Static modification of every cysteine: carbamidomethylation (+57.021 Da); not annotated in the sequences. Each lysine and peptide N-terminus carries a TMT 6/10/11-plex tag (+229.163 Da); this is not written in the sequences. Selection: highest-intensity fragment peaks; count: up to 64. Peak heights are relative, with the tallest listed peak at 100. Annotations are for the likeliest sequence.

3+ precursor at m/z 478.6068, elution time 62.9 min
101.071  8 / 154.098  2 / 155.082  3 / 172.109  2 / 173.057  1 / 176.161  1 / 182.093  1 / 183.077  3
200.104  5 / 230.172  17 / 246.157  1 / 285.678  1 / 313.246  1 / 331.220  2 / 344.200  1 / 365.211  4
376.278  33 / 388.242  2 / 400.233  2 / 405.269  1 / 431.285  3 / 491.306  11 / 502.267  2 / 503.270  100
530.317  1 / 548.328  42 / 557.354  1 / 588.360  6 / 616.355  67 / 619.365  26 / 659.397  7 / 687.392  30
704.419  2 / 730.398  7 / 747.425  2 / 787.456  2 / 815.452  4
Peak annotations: 101.071: immonium Q, 172.109: internal-AQ-CO, 173.057: internal-GD, 200.104: internal-AQ, 230.172: whole tag, 246.157: y(2)++, 331.220: b(1), 365.211: y(5)-H2O++, 376.278: y(1), 388.242: b(2), 491.306: y(2), 503.270: b(3), 530.317: y(3)-H2O, 548.328: y(3), 588.360: a(4), 616.355: b(4), 619.365: y(4), 659.397: a(5), 687.392: b(5), 730.398: y(5)-NH3, 747.425: y(5), 787.456: a(6), 815.452: b(6)
Rank 1: TGDLAQAGDK
Chance of being right: 99%
Mods: only the fixed ones | Molecular formula: C55[13C]8H106N14[15N]2O21 | Monoisotopic mass: 1432.7928 Da | Precursor mass error: +4.1 ppm | Bonds covered: 9 of 9 | Measured neutral mass: 1432.799 Da | Order taken from the database: none

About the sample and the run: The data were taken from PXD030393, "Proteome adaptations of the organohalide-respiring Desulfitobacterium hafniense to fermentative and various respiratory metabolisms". This sample is of Desulfitobacterium hafniense DCB-2 origin. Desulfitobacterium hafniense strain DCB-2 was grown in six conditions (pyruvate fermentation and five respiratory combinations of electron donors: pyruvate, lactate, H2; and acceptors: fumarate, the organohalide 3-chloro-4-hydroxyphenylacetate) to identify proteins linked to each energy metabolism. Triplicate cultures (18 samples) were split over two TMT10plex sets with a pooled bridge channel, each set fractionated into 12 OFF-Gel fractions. Recorded for this sample: strain: DCB-2; material: cells; extract: OFF-Gel peptide fraction; fraction: 01. The digest was prepared with trypsin. The measurements used Orbitrap Fusion Lumos as the mass spectrometer and HCD for fragmentation.